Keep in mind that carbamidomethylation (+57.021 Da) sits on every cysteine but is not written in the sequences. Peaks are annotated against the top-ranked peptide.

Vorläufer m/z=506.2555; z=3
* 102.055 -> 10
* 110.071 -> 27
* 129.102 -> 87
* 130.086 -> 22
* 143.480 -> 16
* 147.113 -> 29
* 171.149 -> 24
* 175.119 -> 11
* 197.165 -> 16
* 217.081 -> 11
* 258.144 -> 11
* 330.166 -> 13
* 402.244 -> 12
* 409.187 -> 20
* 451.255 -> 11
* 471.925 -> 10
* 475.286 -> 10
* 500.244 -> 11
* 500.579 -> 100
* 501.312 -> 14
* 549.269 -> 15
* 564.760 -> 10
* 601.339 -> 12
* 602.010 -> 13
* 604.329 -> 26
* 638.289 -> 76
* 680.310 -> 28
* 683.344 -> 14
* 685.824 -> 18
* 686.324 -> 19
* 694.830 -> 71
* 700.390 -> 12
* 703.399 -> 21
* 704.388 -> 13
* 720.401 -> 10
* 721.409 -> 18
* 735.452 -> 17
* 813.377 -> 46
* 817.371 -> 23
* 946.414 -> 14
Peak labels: y1 +K (147.113); y4 +CLE (549.269); y5 +M (680.310); y6 +H (817.371); y6++ (409.187); y7 +E (946.414); y10++ +SEL (638.289); y11++ +L (694.830); b6 (700.390); b9++ +HMC (564.760); b11++ +LE (685.824); y1-H2O (129.102); y1-NH3 (130.086); y2-H2O (258.144); y11-NH3++ (686.324); p-H2O+++ (500.244); p-NH3+++ (500.579); int(SE) (217.081); int(LSE) (330.166); imm E (102.055); imm H (110.071)
Best match: KLSELEHMCLEK
Confidence: 0.99
Elemental formula: C64H109N17O21S2
Monoisotopic mass: 1515.7425 Da
Taxon: Caenorhabditis elegans

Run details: Sampled organism(s): Caenorhabditis elegans. Experimental condition: treatment: BS3 cross-linking; dose: 0.5 mM BS3; extract: in-gel trypsin digest of cross-linked bands. The peptides result from digestion with trypsin. Measured on Orbitrap Ascend.